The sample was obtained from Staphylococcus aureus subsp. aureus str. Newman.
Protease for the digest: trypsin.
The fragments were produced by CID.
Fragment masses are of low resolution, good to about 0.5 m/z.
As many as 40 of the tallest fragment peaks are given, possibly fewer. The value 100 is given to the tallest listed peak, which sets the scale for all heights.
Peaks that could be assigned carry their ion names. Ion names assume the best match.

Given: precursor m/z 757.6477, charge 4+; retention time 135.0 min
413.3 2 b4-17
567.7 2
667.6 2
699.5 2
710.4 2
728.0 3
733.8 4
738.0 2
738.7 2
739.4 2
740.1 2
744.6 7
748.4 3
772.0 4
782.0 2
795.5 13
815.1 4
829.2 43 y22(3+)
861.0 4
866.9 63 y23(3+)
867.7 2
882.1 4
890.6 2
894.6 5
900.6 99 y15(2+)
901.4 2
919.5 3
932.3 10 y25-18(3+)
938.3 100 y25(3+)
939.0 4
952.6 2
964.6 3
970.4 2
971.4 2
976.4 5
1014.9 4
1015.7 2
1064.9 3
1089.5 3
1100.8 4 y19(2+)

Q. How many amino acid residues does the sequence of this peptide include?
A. It has 27 residues.

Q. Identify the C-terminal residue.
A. K, that is, lysine.

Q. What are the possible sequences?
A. TNLTLTAIAEAEK[Label:13C(6)15N(2)]IEATDEDIDK[Label:13C(6)15N(2)]ELEK[Label:13C(6)15N(2)] (99%)

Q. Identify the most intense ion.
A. Ion y25(3+) is the peak at m/z 938.3: the last 25 residues (LTLTAIAEAEKIEATDEDIDKELEK), charge 3+.

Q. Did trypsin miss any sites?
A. Zero missed sites.